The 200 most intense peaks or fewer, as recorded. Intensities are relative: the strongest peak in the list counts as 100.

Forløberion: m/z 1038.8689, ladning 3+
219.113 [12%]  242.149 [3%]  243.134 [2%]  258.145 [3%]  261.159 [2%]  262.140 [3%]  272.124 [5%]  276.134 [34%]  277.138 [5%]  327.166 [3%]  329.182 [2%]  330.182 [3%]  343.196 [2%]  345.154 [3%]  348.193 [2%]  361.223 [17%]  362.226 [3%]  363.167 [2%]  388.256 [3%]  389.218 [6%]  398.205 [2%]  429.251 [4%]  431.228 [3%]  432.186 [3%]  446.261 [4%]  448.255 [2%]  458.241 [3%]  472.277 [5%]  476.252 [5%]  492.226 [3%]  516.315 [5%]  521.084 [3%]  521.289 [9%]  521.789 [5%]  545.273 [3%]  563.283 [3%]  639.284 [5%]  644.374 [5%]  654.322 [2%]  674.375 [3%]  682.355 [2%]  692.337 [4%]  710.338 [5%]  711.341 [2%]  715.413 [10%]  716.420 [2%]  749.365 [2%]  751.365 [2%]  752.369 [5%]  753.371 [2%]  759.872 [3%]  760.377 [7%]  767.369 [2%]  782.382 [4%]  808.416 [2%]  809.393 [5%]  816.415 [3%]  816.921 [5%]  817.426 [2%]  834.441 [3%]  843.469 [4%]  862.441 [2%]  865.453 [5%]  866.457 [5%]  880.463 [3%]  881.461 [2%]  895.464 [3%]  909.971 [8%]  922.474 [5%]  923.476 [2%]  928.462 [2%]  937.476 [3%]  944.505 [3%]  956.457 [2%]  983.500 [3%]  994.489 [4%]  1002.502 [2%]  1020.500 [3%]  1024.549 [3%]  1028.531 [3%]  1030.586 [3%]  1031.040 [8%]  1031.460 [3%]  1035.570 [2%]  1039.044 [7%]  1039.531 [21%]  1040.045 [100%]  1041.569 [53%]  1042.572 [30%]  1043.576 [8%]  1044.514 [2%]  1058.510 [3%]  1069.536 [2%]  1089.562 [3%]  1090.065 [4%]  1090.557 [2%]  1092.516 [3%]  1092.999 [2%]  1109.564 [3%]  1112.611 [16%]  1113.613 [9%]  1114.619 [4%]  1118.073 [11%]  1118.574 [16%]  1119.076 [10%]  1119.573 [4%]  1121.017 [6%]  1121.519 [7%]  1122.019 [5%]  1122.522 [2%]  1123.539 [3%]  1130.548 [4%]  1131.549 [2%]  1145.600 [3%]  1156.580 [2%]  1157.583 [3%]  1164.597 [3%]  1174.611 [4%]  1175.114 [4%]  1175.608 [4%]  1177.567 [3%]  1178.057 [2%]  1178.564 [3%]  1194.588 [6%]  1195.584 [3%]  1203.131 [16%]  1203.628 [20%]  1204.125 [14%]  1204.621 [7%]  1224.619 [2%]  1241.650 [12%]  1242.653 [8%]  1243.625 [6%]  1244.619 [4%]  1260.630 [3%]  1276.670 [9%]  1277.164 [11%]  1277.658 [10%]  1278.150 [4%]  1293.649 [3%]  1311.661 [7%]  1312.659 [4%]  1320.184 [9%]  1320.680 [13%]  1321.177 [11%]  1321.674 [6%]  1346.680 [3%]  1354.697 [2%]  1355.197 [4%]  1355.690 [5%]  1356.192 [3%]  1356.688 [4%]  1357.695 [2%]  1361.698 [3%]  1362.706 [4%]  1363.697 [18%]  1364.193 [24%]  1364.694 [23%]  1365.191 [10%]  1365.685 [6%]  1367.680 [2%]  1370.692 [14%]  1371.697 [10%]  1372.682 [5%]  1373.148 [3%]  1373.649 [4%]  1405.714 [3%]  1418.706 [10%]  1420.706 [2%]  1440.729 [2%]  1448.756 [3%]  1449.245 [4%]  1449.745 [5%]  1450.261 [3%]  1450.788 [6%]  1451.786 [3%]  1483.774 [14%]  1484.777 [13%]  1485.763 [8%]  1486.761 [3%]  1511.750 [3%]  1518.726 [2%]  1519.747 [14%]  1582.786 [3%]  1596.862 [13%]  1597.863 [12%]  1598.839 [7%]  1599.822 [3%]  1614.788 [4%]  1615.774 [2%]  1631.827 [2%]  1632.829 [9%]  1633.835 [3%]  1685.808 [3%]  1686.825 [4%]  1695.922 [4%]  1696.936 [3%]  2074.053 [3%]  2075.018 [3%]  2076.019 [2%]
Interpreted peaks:
  219.113 b2
  242.149 QI internal
  243.134 LE internal
  258.145 GLS internal
  276.134 b3
  277.138 b3 13C
  327.166 PTQ internal
  329.182 AGLS internal
  361.223 a4
  362.226 a4 13C
  388.256 y3
  389.218 b4
  398.205 APTQ internal
  448.255 a5
  458.241 b5-H2O
  476.252 b5
  516.315 y4
  521.289 y9 2+
  521.789 y9 2+ 13C
  545.273 b6-H2O
  563.283 b6
  644.374 y5
  654.322 PTQAQQ internal
  692.337 b7-H2O
  715.413 y6
  716.420 y6 13C
  749.365 b8-H2O
  751.365 b16-NH3 2+
  759.872 b16 2+
  767.369 b8
  816.415 b17 2+
  843.469 y7
  862.441 b9-H2O
  880.463 b9
  881.461 b9 13C
  928.462 b19-H2O 2+
  937.476 b10
  994.489 b11
  1024.549 y9-NH3
  1041.569 y9
  1042.572 y9 13C
  1043.576 y9 13C2
  1089.562 y20 2+
  1090.065 y20 2+ 13C
  1090.557 y20 2+ 13C2
  1109.564 y21-NH3 2+
  1112.611 y10
  1113.613 y10 13C
  1114.619 y10 13C2
  1118.073 y21 2+
  1118.574 y21 2+ 13C
  1119.076 y21 2+ 13C2
  1119.573 y21 2+ 13C3
  1174.611 y22 2+
  1175.114 y22 2+ 13C
  1175.608 y22 2+ 13C2
  1177.567 b13-H2O
  1178.564 b13-H2O 13C
  1203.131 y23 2+
  1203.628 y23 2+ 13C
  1204.125 y23 2+ 13C2
  1204.621 y23 2+ 13C3
  1224.619 y11-NH3
  1241.650 y11
  1242.653 y11 13C
  1276.670 y24 2+
  1277.164 y24 2+ 13C
  1277.658 y24 2+ 13C2
  1278.150 y24 2+ 13C3
  1311.661 y25-NH3 2+
  1320.184 y25 2+
  1320.680 y25 2+ 13C
  1321.177 y25 2+ 13C2
  1321.674 y25 2+ 13C3
  1354.697 y26-H2O 2+
  1355.197 y26-H2O 2+ 13C
  1355.690 y26-H2O 2+ 13C2
  1356.192 y26-H2O 2+ 13C3
  1363.697 y26 2+
  1364.193 y26 2+ 13C
  1364.694 y26 2+ 13C2
  1365.191 y26 2+ 13C3
  1370.692 y12
  1371.697 y12 13C
  1372.682 y12 13C2
  1448.756 y28 2+
  1449.245 y28 2+ 13C
  1449.745 y28 2+ 13C2
  1450.261 y28 2+ 13C3
  1483.774 y13
  1484.777 y13 13C
  1485.763 y13 13C2
  1486.761 y13 13C3
  1518.726 b16
  1596.862 y14
  1597.863 y14 13C
  1614.788 b17-NH3
  1615.774 b17-NH3 13C
  1631.827 b17
  1695.922 y15
  1696.936 y15 13C
Shortlist:
  FAGLSSFGLGGSNSHVILEEAPTQAQQQIK	0.99
Modified residues: none
Chemical formula: C137H216N38O45
Calculated mass: 3113.5782 Da
Bonds covered: 22 of 29
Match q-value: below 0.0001
Organism: Photorhabdus laumondii
Observed mass: 3113.585 Da
Stretches of unproven order: F1-A2, S12-H15, P22-T23, Q28-K30

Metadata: The biological source of the sample is Photorhabdus laumondii. Digestion enzyme: trypsin. MS used: Q Exactive.